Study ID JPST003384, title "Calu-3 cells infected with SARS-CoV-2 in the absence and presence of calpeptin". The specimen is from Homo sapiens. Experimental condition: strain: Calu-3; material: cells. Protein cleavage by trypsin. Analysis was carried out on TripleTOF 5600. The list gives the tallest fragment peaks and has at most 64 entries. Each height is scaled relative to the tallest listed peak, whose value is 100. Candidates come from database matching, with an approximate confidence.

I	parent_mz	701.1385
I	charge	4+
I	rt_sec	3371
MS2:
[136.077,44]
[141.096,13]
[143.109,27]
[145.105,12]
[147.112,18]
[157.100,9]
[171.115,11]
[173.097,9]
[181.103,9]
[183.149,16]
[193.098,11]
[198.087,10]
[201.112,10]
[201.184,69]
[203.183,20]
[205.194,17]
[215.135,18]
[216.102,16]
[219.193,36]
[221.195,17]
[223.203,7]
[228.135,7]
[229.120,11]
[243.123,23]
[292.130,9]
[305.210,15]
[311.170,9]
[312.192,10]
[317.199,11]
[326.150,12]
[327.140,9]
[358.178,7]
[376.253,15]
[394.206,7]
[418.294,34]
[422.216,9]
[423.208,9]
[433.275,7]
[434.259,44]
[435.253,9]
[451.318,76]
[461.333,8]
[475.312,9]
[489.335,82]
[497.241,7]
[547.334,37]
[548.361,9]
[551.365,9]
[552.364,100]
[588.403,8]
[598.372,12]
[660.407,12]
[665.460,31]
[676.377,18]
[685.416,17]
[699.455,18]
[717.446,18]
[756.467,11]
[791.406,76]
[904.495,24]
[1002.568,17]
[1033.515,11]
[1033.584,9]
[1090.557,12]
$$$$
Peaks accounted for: immonium Y at 136.077, int. VAG at 228.135, whole tag at 305.210, b1 at 434.259, y1 at 451.318, b2 at 547.334, y2 at 552.364, y3 at 665.460, b3 at 676.377, b4 at 791.406, b5 at 904.495, b7 at 1090.557
Hits:
- (+304.21)-ELEDLEGYQNTIVAGSLITK(+304.21) - very likely
Modified residues: an iTRAQ 8-plex tag on the N-terminus and an iTRAQ 8-plex tag on K20
Formula: C110[13C]14H205N29[15N]2O41
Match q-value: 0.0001
Species: Homo sapiens
Residues the ladder does not order: E6-G7, Y8-L17